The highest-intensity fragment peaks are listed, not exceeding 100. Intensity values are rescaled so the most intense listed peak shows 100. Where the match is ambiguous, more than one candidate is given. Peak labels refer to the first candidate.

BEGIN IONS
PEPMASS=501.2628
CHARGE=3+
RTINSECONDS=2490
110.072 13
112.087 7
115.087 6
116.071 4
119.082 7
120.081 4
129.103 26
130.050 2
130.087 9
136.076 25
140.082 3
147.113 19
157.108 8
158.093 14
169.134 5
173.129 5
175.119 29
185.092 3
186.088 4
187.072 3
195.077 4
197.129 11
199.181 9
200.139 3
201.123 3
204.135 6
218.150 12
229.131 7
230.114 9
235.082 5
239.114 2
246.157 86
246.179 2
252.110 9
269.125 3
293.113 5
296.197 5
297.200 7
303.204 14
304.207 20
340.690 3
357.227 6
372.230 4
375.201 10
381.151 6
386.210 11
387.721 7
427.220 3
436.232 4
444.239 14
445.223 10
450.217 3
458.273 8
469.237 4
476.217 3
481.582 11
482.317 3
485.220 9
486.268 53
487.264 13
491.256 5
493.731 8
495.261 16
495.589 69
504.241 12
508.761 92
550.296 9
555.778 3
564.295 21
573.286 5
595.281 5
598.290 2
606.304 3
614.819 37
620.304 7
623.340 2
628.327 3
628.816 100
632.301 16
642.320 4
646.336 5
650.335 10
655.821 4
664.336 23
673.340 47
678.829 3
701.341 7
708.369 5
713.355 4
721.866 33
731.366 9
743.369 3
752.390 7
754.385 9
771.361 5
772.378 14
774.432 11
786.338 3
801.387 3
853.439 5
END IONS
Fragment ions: 175.119 y(1)+, 246.157 y(2)+, 375.201 y(3)+, 504.241 y(4)+, 632.301 y(5)+, 731.366 y(6)+, 444.239 y(7)++, 508.761 y(8)++, 573.286 y(9)++, 673.340 y(11)++, 357.227 b(3)+, 486.268 b(4)+, 386.210 b(6)++, 564.295 b(9)++, 628.816 b(10)++, 664.336 b(11)++, 157.108 y(1)-H2O+, 158.093 y(1)-NH3+, 229.131 y(2)-NH3+, 713.355 y(6)-H2O+, 469.237 b(4)-NH3+, 598.290 b(5)-NH3+, 754.385 b(6)-NH3+, 491.256 b(8)-NH3++, 555.778 b(9)-NH3++, 620.304 b(10)-NH3++, 655.821 b(11)-NH3++, 458.273 a(4)+, 495.261 p-H2O+++, 495.589 p-NH3+++, 173.129 int(SL-CO), 201.123 int(SL), 112.087 R-NH3 immonium
Peptide: RSLEERVQEEAR
Estimated probability: 0.99
Alternatives: none in contention
PTMs: none
Formula: C60H104N22O23
Monoisotopic mass: 1500.7645 Da
Precursor mass error: +1.4 ppm
Cleavages seen: 10 of 11
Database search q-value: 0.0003
Source protein: Cytochrome P450 2C44 (Cyp2c23, E9Q5K4)
Species: Mus musculus
Neutral mass: 1500.767 Da
Order not shown by the fragments: S2-L3

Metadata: The specimen is from Mus musculus. Conditions of this sample: material: primary hepatocytes; genotype: liver-specific Cluh knockout. Enzymatic digestion was performed using trypsin. Tandem mass spectra were obtained on Q Exactive by means of HCD fragmentation.